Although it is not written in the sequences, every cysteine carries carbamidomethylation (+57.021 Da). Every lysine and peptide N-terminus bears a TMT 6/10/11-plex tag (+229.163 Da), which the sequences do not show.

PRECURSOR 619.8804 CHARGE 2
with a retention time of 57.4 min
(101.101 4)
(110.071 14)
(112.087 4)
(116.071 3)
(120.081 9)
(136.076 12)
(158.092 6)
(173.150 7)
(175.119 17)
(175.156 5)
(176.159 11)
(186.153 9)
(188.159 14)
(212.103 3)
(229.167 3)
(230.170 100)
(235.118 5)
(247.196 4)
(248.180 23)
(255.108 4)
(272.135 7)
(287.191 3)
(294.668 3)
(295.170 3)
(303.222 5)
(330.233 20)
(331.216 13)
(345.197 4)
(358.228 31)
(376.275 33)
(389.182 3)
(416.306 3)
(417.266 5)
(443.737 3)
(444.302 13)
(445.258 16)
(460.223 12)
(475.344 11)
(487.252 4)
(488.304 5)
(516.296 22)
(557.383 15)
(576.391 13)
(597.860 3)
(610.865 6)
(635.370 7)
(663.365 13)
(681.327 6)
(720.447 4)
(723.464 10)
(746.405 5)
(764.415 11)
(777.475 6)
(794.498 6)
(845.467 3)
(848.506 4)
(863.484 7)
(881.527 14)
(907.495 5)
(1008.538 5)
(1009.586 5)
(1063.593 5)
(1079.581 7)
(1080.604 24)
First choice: QSAFTVK 0.99
Formula: C51[13C]8H97N11[15N]2O15
Calculated monoisotopic mass: 1237.7436 Da
Precursor error: +2.1 ppm
Intensity explained: 53%
Bonds covered: 6 of 6
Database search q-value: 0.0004
Protein: Protein HP-20 homolog (Q2KIT0)
Taxon: Bos taurus
Measured neutral mass: 1237.746 Da
Residues the ladder does not order: none
Annotation:
(101.101 4) <none>
(110.071 14) <none>
(112.087 4) <none>
(116.071 3) <none>
(120.081 9) <F immonium>
(136.076 12) <none>
(158.092 6) <none>
(173.150 7) <none>
(175.119 17) <none>
(175.156 5) <none>
(176.159 11) <none>
(186.153 9) <none>
(188.159 14) <none>
(212.103 3) <none>
(229.167 3) <none>
(230.170 100) <whole tag>
(235.118 5) <none>
(247.196 4) <none>
(248.180 23) <none>
(255.108 4) <none>
(272.135 7) <none>
(287.191 3) <none>
(294.668 3) <none>
(295.170 3) <none>
(303.222 5) <none>
(330.233 20) <a1>
(331.216 13) <none>
(345.197 4) <none>
(358.228 31) <b1>
(376.275 33) <y1>
(389.182 3) <none>
(416.306 3) <none>
(417.266 5) <a2>
(443.737 3) <none>
(444.302 13) <none>
(445.258 16) <b2>
(460.223 12) <none>
(475.344 11) <y2>
(487.252 4) <none>
(488.304 5) <a3>
(516.296 22) <b3>
(557.383 15) <none>
(576.391 13) <y3>
(597.860 3) <none>
(610.865 6) <precursor-H2O++>
(635.370 7) <a4>
(663.365 13) <b4>
(681.327 6) <none>
(720.447 4) <none>
(723.464 10) <y4>
(746.405 5) <b5-H2O>
(764.415 11) <b5>
(777.475 6) <y5-NH3>
(794.498 6) <y5>
(845.467 3) <b6-H2O>
(848.506 4) <none>
(863.484 7) <b6>
(881.527 14) <y6>
(907.495 5) <none>
(1008.538 5) <none>
(1009.586 5) <none>
(1063.593 5) <none>
(1079.581 7) <none>
(1080.604 24) <none>
Likely also present: TLIYGATNR [z=2] - 175.119 (y1), 444.302 (b2), 557.383 (b3), 681.327 (y6), 720.447 (b4), 848.506 (b6), 907.495 (y8), 1063.593 (b8)

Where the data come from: Species sampled: Bos taurus. Recorded for this sample: strain: Holstein; material: blood plasma. Peptides were produced with trypsin as the protease. The instrument was Q Exactive Plus.